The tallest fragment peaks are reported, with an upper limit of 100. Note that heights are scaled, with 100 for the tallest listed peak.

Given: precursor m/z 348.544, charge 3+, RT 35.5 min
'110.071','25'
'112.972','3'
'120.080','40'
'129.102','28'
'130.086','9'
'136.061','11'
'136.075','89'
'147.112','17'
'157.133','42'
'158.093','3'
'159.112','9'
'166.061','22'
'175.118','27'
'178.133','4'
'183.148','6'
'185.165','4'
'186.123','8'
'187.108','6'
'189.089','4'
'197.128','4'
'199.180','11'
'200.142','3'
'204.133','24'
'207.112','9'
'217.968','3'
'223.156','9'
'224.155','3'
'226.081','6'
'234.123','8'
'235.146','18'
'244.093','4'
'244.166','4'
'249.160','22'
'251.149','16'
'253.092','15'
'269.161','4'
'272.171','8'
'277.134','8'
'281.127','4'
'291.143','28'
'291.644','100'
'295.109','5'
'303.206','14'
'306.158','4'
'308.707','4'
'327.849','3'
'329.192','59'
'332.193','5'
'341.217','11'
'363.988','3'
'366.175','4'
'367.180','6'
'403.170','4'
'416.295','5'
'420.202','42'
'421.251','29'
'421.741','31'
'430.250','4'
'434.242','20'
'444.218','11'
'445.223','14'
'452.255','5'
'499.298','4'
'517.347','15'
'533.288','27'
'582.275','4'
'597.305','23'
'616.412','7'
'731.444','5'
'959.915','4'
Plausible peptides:
  AIQDVTIKR: very high, 99%
Chemical formula: C45H82N14O14
Calculated monoisotopic mass: 1042.6135 Da
Share of listed intensity explained: 17%
Cleavages seen: 6 of 8
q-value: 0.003
Protein's organism: Cricetulus griseus
Annotated peaks: a2 at 157.133 | y1-NH3 at 158.093 | y1 at 175.118 | y3-NH3++ at 200.142 | y5++ at 308.707 | y3 at 416.295 | y7-H2O++ at 421.251 | y7-NH3++ at 421.741 | y7++ at 430.250 | y4 at 517.347 | y5 at 616.412 | y6 at 731.444

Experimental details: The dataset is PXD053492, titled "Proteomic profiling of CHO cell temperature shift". The biological material was derived from Cricetulus griseus. Sample details: strain: CHO-K1 (monoclonal antibody producing); material: cells; medium: SFM-II; treatment: temperature shift to 31 °C. The proteins underwent trypsin digestion. Tandem mass spectra were obtained on Orbitrap Eclipse by means of HCD fragmentation.